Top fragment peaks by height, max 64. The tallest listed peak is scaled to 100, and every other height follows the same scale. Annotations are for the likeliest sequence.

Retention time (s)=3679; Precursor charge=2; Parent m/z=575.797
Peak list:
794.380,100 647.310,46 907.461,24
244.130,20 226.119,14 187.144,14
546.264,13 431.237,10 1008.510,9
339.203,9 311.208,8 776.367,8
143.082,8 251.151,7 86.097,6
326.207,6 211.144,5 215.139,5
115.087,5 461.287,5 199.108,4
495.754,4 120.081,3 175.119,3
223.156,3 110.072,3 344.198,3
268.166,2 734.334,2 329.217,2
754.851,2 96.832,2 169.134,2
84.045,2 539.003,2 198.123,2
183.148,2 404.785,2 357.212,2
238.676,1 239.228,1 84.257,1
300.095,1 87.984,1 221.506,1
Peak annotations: 175.119: y1 +R, 431.237: y3 +QQ, 546.264: y4 +D, 647.310: y5 +T, 794.380: y6 +F, 907.461: y7 +L, 1008.510: y8 +T, 143.082: b2 +AA, 244.130: b3 +T, 357.212: b4 +L, 776.367: y6-H2O, 495.754: y8-H2O^2, 226.119: b3-H2O, 339.203: b4-H2O, 115.087: a2, 329.217: a4, 187.144: int TL-CO, 215.139: int TL, 84.045: immonium Q-NH3, 86.097: immonium L/I, 120.081: immonium F
Shortlist:
* AATLFTDQQR (99%)
Mods: none | Calculated mass: 1149.5778 Da | Share of listed intensity explained: 82% | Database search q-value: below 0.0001 | Neutral mass: 1149.579 Da | Order not fixed by the main ion series: none

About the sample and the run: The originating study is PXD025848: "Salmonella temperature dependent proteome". Sample from Salmonella enterica subsp. enterica serovar Typhimurium str. 14028S. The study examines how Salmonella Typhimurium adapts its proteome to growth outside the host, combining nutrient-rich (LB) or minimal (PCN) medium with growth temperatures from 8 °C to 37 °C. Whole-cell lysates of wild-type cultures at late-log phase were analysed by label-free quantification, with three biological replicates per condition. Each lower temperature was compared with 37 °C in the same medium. Sample details: strain: 14028s (NCTC 12023); genotype: wild type; material: whole cell lysate; treatment: growth temperature 20 °C; medium: LB medium. Enzymatic digestion was performed using trypsin. MS used: Q Exactive.